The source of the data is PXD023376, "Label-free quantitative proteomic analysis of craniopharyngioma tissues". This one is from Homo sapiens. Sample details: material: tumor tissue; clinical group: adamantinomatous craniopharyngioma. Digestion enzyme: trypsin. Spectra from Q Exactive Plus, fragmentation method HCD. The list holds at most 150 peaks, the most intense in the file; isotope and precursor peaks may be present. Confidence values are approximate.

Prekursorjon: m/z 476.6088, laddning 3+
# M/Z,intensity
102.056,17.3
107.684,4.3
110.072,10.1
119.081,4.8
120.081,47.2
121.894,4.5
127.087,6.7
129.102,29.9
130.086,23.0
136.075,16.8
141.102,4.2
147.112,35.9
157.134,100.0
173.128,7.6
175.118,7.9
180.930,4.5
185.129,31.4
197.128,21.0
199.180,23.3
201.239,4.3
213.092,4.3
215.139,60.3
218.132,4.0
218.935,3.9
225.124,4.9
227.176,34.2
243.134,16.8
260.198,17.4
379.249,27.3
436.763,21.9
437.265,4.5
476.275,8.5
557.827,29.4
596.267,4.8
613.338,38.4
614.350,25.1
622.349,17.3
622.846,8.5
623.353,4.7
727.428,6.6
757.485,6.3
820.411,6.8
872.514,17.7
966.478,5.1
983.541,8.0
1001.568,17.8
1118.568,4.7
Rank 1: ALELEN(deam)DRLLLK
Estimated confidence: confident, 99%
Elemental formula: C63H110N16O21
Theoretical neutral mass: 1426.8031 Da
Cleavages seen: 7 of 11
Taxon: Homo sapiens
Precursor neutral mass: 1426.805 Da
Peak assignments: 102.056 is imm E | 129.102 is y(1)-H2O | 130.086 is y(1)-NH3 | 147.112 is y(1) | 157.134 is a(2) | 185.129 is b(2) | 199.180 is int LL-CO | 215.139 is int LE-CO | 225.124 is int LE-H2O | 227.176 is int LL | 243.134 is int LE | 260.198 is y(2) | 379.249 is y(6)²⁺ | 436.763 is y(7)²⁺ | 437.265 is y(7)²⁺ isotope | 557.827 is y(9)²⁺ | 613.338 is y(10)-H2O²⁺ | 622.349 is y(10)²⁺ | 622.846 is y(10)²⁺ isotope | 623.353 is y(10)²⁺ 2nd isotope | 757.485 is y(6) | 872.514 is y(7) | 983.541 is y(8)-H2O | 1001.568 is y(8)